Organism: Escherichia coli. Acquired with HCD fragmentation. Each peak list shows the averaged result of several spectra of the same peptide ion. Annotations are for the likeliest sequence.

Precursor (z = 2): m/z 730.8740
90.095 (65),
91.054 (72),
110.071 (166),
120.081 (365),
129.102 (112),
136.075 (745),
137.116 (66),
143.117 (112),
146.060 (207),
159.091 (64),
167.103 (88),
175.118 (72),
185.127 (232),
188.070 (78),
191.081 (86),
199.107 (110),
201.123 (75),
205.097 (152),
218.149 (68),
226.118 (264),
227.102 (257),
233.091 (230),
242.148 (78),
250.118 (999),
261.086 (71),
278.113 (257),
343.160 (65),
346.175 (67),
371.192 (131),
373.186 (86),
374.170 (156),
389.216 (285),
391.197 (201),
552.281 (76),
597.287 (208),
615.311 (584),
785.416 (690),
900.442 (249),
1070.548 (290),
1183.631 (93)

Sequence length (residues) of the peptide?
13 residues.

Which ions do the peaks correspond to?
ion	m/z
y1	185.127
y2	242.148
y3	389.216
y5	615.311
y7	785.416
y8	900.442
y10	1070.548
y11	1183.631
b2	278.113
b3	391.197
b2-17	261.086
b3-18	373.186
b3-17	374.170
a2	250.118
internal-PE-28	199.107
internal-FG	205.097
internal-PE	227.102
internal-GIDG	343.160
imm(F)	120.081
imm(Y)	136.075

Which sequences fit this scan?
- NYLGIDGIPEFGR(+10.01) (highly likely)
- NYLGIDGLPEFGR(+10.01) (less likely)

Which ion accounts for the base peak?
The peak at m/z 250.118 is a2: the first 2 residues (NY), charge 1+, minus CO.